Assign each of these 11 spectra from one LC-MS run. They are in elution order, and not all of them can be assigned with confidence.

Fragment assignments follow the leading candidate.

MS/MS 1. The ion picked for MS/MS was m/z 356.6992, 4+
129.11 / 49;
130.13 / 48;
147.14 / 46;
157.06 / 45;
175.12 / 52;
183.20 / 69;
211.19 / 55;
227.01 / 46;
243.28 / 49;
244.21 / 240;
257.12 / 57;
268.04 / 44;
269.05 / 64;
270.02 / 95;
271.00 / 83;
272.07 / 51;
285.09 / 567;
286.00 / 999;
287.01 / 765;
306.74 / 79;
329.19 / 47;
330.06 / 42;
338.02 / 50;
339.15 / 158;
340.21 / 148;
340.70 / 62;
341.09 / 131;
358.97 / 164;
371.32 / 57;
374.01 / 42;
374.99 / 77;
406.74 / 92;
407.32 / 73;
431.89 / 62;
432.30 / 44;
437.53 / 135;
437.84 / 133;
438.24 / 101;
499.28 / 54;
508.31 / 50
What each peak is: 175.12 is y1, 371.32 is y6^2, 406.74 is y7^2 or b7^2, 437.84 is y11^3
Best hit: LNREVAESPRPR
Probability correct: 90%
PTMs: none
Theoretical neutral mass: 1422.7692 Da
Matched intensity: 6%
Residues whose order the peaks leave open: N2-A6, E7-P11

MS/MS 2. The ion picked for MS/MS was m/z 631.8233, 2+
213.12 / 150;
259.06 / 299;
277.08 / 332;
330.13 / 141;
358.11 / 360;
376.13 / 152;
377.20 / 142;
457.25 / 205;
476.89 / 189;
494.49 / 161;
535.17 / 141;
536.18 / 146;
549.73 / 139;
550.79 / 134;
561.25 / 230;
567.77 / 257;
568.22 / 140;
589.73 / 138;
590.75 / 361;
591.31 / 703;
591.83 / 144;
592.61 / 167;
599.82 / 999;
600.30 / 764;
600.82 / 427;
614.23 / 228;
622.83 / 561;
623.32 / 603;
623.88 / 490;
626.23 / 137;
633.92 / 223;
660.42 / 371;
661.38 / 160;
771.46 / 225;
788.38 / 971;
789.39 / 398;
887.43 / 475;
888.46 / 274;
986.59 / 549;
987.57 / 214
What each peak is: 259.06 is b2-H2O, 277.08 is b2, 358.11 is b3-H2O, 376.13 is b3, 457.25 is b4-H2O, 561.25 is y4, 567.77 is y9^2, 622.83 is precursor-H2O^2, 660.42 is y5, 661.38 is y5+i, 771.46 is y6-NH3, 788.38 is y6, 789.39 is y6+i, 887.43 is y7, 888.46 is y7+i, 986.59 is y8
Best hit: EM(+15.99)VVQVEREK
Probability correct: 99%
PTMs: oxidation on M2
Theoretical neutral mass: 1261.6336 Da
Matched intensity: 45%
Residues whose order the peaks leave open: E7-K10

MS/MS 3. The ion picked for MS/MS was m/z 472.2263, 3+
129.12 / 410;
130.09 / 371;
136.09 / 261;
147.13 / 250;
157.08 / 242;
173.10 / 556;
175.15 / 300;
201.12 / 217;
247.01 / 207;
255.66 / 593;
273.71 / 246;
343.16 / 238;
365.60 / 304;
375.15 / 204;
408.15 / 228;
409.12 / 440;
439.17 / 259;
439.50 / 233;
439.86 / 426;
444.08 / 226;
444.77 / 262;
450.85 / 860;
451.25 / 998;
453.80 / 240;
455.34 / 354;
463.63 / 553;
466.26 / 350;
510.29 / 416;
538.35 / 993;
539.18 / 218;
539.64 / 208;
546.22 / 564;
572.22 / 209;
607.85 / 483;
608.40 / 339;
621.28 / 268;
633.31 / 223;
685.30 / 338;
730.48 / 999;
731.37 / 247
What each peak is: 157.08 is y1-H2O, 175.15 is y1, 273.71 is y4^2, 343.16 is b6^2, 365.60 is y6^2, 409.12 is y3, 439.50 is y7^2, 466.26 is precursor-H2O^3, 538.35 is b5, 539.18 is b5+i, 546.22 is y4, 633.31 is y5, 685.30 is b6, 730.48 is y6, 731.37 is y6+i
Best hit: (-17.03)-QRNGVM(+15.99)PSHFSR
Probability correct: 99%
PTMs: cyclisation to pyroglutamate on the N-terminus and oxidation on M6
Theoretical neutral mass: 1413.6572 Da
Matched intensity: 39%
Residues whose order the peaks leave open: Q1-V5, F10-S11

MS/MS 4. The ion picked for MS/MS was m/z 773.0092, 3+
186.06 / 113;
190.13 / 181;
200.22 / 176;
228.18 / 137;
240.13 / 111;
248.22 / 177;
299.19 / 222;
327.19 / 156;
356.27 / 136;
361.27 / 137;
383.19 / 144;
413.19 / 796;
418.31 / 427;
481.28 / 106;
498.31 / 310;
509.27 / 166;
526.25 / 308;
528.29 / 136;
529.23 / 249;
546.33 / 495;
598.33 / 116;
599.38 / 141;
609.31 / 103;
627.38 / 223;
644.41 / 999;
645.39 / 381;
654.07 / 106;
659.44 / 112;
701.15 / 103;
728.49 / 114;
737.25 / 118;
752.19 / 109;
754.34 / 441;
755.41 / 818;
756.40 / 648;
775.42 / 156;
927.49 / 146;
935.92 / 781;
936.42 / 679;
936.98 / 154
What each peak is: 190.13 is b1, 644.41 is b15^2, 752.19 is y17^2, 935.92 is y22^2
Best hit: (+42.01)-M(+15.99)EQPGAAASGAGGGSEEPGGGRSNK
Probability correct: 60%

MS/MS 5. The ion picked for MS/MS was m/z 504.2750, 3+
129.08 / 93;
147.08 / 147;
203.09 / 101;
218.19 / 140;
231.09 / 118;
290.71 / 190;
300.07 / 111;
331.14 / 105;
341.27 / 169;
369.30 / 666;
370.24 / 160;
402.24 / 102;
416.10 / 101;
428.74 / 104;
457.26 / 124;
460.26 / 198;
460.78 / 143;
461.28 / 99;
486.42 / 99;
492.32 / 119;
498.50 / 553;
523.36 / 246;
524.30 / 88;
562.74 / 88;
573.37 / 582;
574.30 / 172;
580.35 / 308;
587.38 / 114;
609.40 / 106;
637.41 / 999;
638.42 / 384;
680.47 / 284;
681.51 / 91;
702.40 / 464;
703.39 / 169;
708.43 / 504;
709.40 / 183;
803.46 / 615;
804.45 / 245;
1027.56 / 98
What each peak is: 129.08 is y1-H2O, 147.08 is y1, 218.19 is y2, 290.71 is b6^2, 331.14 is y3, 402.24 is y7^2, 457.26 is y8-H2O^2, 460.26 is y4, 498.50 is precursor-H2O^3, 523.36 is b5, 524.30 is b5+i, 580.35 is b6, 708.43 is b7, 709.40 is b7+i, 803.46 is y7, 804.45 is y7+i
Best hit: NPLPTGQEITEIAK
Probability correct: 98%
PTMs: none
Theoretical neutral mass: 1509.8039 Da
Matched intensity: 41%
Residues whose order the peaks leave open: N1-T5, E8-T10

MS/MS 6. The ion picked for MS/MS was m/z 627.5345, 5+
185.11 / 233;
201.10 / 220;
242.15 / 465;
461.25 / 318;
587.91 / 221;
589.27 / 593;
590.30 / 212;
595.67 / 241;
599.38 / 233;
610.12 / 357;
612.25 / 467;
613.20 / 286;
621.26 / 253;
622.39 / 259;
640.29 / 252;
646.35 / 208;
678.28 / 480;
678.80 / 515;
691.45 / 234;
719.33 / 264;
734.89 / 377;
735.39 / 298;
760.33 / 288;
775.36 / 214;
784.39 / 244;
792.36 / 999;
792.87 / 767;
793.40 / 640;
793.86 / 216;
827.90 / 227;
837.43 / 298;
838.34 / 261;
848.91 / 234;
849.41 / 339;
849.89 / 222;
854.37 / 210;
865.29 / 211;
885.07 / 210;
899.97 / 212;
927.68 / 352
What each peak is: 242.15 is b3, 612.25 is y5, 621.26 is y11^2, 678.28 is y12^2, 719.33 is b15^2, 734.89 is y13^2, 792.36 is y14^2, 837.43 is y7, 849.41 is y15^2, 865.29 is y24^3
Best hit: AAVLGENGRVLAGQTLDINM(+15.99)AGEPKPDRPK
Probability correct: 90%
PTMs: oxidation on M20
Theoretical neutral mass: 3132.6350 Da
Matched intensity: 32%
Residues whose order the peaks leave open: A1-V3, L4-E6, N7-T15, M20-E23, P24-K25, P26-K30

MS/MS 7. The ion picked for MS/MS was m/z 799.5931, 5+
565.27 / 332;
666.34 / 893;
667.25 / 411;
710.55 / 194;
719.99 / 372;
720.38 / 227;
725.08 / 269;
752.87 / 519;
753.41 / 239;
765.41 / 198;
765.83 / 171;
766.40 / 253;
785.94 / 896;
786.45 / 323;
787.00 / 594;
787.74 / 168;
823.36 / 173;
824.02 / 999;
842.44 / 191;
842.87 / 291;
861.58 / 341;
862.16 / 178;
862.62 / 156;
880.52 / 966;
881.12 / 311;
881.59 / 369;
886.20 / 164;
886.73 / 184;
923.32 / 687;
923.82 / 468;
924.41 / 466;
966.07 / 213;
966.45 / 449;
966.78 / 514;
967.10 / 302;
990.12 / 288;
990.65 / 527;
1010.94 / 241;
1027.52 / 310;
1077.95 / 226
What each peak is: 565.27 is y5, 666.34 is y6, 667.25 is y6+i, 719.99 is b19^3, 752.87 is b20^3, 765.41 is y7, 785.94 is b21^3, 861.58 is b24^3, 880.52 is y8, 923.32 is b26^3, 966.45 is b27^3, 990.12 is b28^3, 1010.94 is b18^2, 1027.52 is y9
Best hit: TFRTERPVNSAALSPNYDHVVLGGGQEAM(+15.99)DVTTTSTR
Probability correct: 90%
PTMs: oxidation on M29
Theoretical neutral mass: 3992.9287 Da
Matched intensity: 46%
Residues whose order the peaks leave open: T1-D18, L22-G24, G25-Q26, T33-R37

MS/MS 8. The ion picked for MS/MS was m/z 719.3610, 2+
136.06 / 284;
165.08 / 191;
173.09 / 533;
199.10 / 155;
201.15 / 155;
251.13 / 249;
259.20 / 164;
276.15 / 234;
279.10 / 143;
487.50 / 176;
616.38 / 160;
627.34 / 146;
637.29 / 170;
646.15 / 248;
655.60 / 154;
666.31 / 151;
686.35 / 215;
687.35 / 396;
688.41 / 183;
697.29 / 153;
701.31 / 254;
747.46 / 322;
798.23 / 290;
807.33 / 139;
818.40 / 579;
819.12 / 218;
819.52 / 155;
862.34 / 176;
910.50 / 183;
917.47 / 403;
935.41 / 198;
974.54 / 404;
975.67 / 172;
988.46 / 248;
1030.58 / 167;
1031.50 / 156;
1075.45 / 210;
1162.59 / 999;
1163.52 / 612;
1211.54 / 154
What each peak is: 259.20 is b2-NH3, 276.15 is b2, 616.38 is y5, 646.15 is y12^2, 687.35 is y6, 688.41 is y6+i, 818.40 is y7, 917.47 is y8, 935.41 is b9, 988.46 is y9, 1075.45 is y10, 1162.59 is y11, 1163.52 is y11+i
Best hit: FQSSAVMALQEAR
Probability correct: 99%
PTMs: none
Theoretical neutral mass: 1436.7082 Da
Matched intensity: 45%
Residues whose order the peaks leave open: Q10-R13

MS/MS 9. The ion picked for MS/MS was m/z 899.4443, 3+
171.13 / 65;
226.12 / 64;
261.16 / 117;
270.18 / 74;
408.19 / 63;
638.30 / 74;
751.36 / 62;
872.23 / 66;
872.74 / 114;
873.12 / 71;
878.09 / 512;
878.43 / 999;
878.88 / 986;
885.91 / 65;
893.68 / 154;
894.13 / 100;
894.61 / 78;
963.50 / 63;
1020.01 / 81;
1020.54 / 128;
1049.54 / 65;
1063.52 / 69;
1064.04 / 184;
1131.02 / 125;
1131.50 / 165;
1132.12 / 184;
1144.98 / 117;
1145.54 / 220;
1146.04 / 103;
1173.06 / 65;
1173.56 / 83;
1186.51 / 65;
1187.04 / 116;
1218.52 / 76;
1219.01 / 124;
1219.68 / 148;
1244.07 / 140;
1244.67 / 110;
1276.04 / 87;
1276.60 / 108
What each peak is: 171.13 is b2, 261.16 is y2, 270.18 is b3, 408.19 is y3, 638.30 is b11^2, 751.36 is b13^2, 893.68 is precursor-H2O^3, 963.50 is b16^2, 1020.01 is b17^2, 1063.52 is b18^2, 1145.54 is b19^2, 1219.01 is b20^2, 1276.04 is b21^2
Best hit: VAVVQYSDRTRPEFYLNSYM(+15.99)NK
Probability correct: 90%
PTMs: oxidation on M20
Theoretical neutral mass: 2695.3064 Da
Matched intensity: 20%
Residues whose order the peaks leave open: V1-A2, V4-R11, P12-E13, F14-L16

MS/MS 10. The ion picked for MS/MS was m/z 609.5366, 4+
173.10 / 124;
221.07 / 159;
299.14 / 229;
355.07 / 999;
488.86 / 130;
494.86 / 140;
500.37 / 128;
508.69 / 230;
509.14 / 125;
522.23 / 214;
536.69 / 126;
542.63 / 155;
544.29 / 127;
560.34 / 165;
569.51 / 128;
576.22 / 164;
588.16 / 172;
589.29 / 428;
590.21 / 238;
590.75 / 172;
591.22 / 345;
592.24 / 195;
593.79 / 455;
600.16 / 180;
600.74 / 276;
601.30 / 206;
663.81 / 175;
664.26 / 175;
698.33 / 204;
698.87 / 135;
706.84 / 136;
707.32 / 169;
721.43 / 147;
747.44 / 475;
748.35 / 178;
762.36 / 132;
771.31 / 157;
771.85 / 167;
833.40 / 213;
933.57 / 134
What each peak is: 508.69 is b8^2 or b12-H2O^3, 522.23 is y4, 590.75 is b9^2, 663.81 is b10^2, 698.33 is b11-H2O^2, 707.32 is b11^2, 747.44 is y6, 748.35 is y6+i, 762.36 is b12-H2O^2, 771.85 is b12^2
Best hit: FNRDQAHFYFSQM(+15.99)PQIFDK
Probability correct: 90%
PTMs: oxidation on M13
Theoretical neutral mass: 2434.1165 Da
Matched intensity: 25%
Residues whose order the peaks leave open: F1-Y9, P14-Q15, I16-K19

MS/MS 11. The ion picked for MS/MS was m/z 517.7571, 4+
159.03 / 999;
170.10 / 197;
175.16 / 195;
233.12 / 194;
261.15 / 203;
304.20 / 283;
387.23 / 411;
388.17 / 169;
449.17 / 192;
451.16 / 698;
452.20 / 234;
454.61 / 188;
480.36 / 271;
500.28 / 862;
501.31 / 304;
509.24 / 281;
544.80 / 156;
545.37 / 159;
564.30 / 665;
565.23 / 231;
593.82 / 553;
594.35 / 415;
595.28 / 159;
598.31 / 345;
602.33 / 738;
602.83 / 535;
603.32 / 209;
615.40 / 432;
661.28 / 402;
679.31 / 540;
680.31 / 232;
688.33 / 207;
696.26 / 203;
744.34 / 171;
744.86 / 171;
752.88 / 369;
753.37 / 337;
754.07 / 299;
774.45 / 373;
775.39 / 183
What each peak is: 159.03 is immonium W, 175.16 is y1, 304.20 is y2, 451.16 is y3, 452.20 is y3+i, 480.36 is b8^2, 544.80 is b9^2, 564.30 is y4, 565.23 is y4+i, 602.33 is b10^2, 661.28 is y10^2, 679.31 is y5, 680.31 is y5+i, 752.88 is b12^2
Best hit: WPIRHGIVEDWDLM(+15.99)ER
Probability correct: 99%
PTMs: oxidation on M14
Theoretical neutral mass: 2066.9996 Da
Matched intensity: 44%
Residues whose order the peaks leave open: W1-G6, I7-V8

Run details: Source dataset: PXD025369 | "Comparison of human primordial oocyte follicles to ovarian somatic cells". Source organism: Homo sapiens. The study asks how long-lived oocytes keep mitochondrial activity while avoiding reactive oxygen species, and whether early oocytes lack mitochondrial complex I. In this human dataset, primordial follicles and ovarian somatic cells from ovarian surgery tissue (pooled from two individuals) were compared by label-free proteomics. The sample: clinical group: ovarian surgery patients. Digestion of the proteins employed trypsin. Measured on Orbitrap Eclipse (HCD). Low-resolution MS/MS; allow 0.5 m/z on fragment masses.